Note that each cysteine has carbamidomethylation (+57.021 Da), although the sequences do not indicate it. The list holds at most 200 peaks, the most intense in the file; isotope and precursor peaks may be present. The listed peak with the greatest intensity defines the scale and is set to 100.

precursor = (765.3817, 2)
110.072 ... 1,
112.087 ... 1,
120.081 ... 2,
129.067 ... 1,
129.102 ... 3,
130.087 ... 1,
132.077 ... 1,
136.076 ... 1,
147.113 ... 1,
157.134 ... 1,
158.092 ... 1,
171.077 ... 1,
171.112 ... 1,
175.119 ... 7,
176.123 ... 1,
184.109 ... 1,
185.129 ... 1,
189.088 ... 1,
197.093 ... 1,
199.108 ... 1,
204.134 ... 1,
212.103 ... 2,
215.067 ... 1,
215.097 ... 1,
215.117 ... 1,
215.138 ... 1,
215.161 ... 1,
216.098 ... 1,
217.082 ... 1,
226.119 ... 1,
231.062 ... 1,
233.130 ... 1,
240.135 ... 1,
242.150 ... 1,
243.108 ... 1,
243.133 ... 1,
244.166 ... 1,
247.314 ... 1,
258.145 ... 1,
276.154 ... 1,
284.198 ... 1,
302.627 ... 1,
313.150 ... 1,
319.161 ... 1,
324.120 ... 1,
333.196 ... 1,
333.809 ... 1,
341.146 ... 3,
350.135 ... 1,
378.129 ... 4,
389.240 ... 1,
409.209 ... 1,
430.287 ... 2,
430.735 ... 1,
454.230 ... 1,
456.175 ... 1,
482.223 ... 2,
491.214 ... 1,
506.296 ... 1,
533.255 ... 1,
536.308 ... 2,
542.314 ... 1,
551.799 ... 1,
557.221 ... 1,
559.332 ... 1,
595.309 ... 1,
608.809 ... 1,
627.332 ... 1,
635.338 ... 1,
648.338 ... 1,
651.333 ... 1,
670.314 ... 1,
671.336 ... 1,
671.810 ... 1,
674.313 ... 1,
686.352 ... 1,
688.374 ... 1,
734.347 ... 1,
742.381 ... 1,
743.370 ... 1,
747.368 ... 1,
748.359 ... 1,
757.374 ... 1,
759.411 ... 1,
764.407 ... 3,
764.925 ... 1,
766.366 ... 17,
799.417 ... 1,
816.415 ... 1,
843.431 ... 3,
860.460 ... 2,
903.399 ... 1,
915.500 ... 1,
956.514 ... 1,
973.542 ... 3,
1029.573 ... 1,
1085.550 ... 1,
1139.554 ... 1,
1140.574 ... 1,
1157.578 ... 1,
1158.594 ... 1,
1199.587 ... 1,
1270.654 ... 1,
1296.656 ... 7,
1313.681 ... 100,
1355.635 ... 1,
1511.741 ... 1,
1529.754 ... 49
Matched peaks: [(175.119, "y1 +R"), (430.287, "y3 +VR"), (559.332, "y4 +E"), (688.374, "y5 +E"), (759.411, "y6 +A"), (860.460, "y7 +T"), (430.735, "y7 2+"), (973.542, "y8 +L"), (551.799, "y9 2+ +E"), (1313.681, "y11 +PN"), (217.082, "b2 +TD"), (557.221, "b5 +PNE"), (1355.635, "b12"), (158.092, "y1-NH3"), (742.381, "y6-NH3"), (843.431, "y7-NH3"), (956.514, "y8-NH3"), (1085.550, "y9-NH3"), (1296.656, "y11-NH3"), (648.338, "y11-H2O 2+"), (189.088, "a2"), (1529.754, "prec"), (184.109, "int(PN-CO)"), (212.103, "int(PN)"), (215.138, "int(LT)"), (243.133, "int(EL)"), (341.146, "int(PNE)"), (454.230, "int(PNEL)"), (456.175, "int(DPNE)"), (112.087, "imm(R-NH3)"), (176.123, "y1 M+1")]
Peptide candidates:
1. TDPNELTAEEVRR, probability 0.99
PTMs: none; Molecular formula: C62H104N20O25; Theoretical neutral mass: 1528.7481 Da; Cleavages seen: 9 of 12; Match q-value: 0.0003; From protein: Formate--tetrahydrofolate ligase (LOC100821958, I1IQK7); Organism: Brachypodium distachyon; Order not fixed by the main ion series: T1-D2, P3-N4, V11-R12

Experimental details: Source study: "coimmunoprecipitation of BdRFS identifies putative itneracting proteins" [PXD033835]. Species of origin: Brachypodium distachyon. The sample: material: leaf; health: healthy; extract: co-immunoprecipitation eluate, in-gel trypsin digest. Proteolytic enzyme: trypsin. For these measurements the instrument was Q Exactive HF. Fragment peaks have been charge-reduced to 1+ wherever their charge could be determined.